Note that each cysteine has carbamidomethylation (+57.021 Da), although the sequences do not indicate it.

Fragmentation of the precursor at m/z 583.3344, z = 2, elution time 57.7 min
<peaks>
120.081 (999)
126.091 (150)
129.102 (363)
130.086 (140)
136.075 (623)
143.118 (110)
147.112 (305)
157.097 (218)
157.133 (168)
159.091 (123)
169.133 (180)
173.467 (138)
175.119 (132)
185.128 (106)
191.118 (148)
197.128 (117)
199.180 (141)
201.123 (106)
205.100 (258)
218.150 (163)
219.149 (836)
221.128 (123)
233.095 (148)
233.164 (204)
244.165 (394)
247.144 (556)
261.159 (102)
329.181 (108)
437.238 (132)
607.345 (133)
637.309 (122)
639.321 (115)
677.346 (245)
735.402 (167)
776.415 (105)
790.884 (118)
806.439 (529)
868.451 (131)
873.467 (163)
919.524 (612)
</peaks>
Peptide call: no reliable match
Neutral mass: 1164.654 Da

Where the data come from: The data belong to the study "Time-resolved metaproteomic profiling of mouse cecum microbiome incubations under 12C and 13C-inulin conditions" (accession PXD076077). Peptides were produced with trypsin as the protease. Fragment spectra were generated by HCD and measured on Orbitrap Fusion.